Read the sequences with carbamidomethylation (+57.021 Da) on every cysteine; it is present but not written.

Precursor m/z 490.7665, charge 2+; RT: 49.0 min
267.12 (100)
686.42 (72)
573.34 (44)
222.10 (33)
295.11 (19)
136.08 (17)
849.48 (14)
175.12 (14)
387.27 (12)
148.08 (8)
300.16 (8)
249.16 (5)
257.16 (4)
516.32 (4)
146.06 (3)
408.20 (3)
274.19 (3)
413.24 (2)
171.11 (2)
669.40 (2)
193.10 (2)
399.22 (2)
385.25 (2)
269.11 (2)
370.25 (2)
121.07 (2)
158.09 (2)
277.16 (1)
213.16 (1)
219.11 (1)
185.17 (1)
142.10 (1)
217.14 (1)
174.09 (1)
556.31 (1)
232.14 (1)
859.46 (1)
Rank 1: MYLGEIVR
Conf.: weak, 50%
Alternatives: MYLGELVR (weak, 50%)
Measured neutral mass: 979.518 Da
Annotation, assuming the first:
ion	m/z
imm Y	136.08
y(1)-NH3	158.09
int(LG)	171.11
y(1)	175.12
int(IV-CO)	185.17
int(IV)	213.16
int(YL-CO)	249.16
y(2)-NH3	257.16
a(2)	267.12
y(2)	274.19
int(YL)	277.16
b(2)	295.11
int(LGE)	300.16
y(3)-NH3	370.25
y(3)	387.27
int(GEIV)	399.22
b(3)	408.20
int(LGEI)	413.24
y(4)	516.32
y(5)-NH3	556.31
y(5)	573.34
y(6)-NH3	669.40
y(6)	686.42
y(7)	849.48

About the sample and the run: Origin (species): Homo sapiens. MS2 fragmentation method: HCD.